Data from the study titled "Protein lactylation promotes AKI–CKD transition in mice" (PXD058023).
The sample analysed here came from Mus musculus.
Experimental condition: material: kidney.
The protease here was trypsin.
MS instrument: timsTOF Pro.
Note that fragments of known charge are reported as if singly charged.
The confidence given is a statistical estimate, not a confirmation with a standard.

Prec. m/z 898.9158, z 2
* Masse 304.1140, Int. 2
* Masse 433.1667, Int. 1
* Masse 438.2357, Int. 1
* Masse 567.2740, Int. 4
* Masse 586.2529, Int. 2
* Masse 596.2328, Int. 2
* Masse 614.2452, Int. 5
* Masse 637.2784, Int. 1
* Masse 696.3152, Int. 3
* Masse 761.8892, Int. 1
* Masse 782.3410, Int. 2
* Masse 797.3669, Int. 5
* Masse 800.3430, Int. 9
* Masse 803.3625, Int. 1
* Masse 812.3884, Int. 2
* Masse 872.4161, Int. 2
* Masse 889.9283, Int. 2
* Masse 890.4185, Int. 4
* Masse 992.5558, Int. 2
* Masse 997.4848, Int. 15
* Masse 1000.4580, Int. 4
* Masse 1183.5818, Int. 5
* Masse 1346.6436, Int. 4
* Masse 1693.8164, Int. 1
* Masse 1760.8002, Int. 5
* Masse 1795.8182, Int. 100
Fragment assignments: 304.1140 b_3, 433.1667 b_4-H2O, 438.2357 y_3, 567.2740 y_4, 586.2529 a_5, 596.2328 b_5-H2O, 614.2452 b_5, 696.3152 y_5, 782.3410 b_6-H2O, 797.3669 y_6, 800.3430 b_6, 803.3625 y_12-NH3²⁺, 997.4848 y_8, 1000.4580 b_8, 1183.5818 y_9, 1346.6436 y_10
Putative peptide: SSEFYK[Carboxymethyl]VTTEEYQK
Estimated confidence: likely
Close rivals: nothing close
Measured neutral mass: 1795.817 Da